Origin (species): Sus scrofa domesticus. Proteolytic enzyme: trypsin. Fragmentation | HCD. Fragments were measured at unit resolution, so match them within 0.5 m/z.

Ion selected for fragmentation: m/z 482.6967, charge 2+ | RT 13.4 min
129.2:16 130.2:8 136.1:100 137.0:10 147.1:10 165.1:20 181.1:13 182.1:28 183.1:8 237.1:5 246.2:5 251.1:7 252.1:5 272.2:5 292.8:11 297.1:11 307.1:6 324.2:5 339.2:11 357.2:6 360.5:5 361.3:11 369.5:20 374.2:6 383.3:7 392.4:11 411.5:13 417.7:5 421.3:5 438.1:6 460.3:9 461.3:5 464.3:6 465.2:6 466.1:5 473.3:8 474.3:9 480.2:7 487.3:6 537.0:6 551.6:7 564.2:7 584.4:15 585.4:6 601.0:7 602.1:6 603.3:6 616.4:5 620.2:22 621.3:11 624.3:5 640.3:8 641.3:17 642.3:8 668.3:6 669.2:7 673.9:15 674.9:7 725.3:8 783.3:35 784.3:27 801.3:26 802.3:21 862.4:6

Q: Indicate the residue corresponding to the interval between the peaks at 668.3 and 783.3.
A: The match is aspartate (D): gap 115.0, residue mass 115.0.

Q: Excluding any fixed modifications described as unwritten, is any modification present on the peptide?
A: Yes, as follows: carbamidomethylation on C2.

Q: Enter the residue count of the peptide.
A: The peptide has 7 residues.

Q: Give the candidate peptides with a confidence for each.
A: YC[+57.0215]RSTDY [95%]

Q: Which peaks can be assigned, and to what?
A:
mz,ion
182.1,y1
297.1,y2
641.3,y5
801.3,y6
324.2,b2
480.2,b3
668.3,b5
783.3,b6
165.1,y1-NH3
624.3,y5-NH3
640.3,a5
392.4,b6++ or y6-H2O++
642.3,y5 M+1

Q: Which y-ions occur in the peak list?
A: y1, y2, y5 and y6.

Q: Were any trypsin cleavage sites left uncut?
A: It contains 1, located after R3.